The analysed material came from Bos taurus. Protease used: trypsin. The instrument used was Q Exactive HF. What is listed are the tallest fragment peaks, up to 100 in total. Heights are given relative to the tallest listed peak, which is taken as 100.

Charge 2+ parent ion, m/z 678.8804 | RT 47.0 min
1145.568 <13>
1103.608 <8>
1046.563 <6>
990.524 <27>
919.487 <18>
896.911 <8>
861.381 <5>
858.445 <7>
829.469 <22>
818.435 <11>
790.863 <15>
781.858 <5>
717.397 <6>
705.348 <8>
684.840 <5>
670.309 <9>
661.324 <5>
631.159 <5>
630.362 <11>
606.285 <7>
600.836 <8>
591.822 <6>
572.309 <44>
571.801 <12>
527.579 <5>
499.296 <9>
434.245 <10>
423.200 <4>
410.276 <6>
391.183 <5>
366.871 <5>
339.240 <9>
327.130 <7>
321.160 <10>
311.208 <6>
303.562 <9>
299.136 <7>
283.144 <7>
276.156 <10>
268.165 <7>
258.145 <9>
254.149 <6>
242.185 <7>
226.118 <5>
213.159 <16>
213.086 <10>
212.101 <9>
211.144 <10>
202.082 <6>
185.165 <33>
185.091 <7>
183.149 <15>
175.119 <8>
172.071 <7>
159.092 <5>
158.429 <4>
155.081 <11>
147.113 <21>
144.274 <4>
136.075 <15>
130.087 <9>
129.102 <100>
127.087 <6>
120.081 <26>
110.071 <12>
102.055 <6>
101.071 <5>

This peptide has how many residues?
13 amino acid residues.

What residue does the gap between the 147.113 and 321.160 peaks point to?
The difference is 174.047, which corresponds to cysteine (C) with propionamide, residue mass 174.046.

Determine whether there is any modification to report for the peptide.
Yes. Modification entry: propionamide on C12.

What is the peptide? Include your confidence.
VGPLATTSPVLC[Propionamide]K
How sure: very strong

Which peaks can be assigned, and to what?
a2 (129.102); y1-NH3 (130.087); y1 (147.113); b3 (254.149); internal GPL (268.165); y2 (321.160); y3 (434.245); y11-H2O++ (591.822); y11++ (600.836); y5 (630.362); y6 (717.397); y7 (818.435); y8 (919.487); y9 (990.524); y10 (1103.608)

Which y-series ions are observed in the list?
y1, y2, y3, y5, y6, y7, y8, y9, y10 and y11.

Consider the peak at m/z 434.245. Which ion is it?
What appears at m/z 434.245 is y3, namely the last 3 residues (LCK), charge 1+.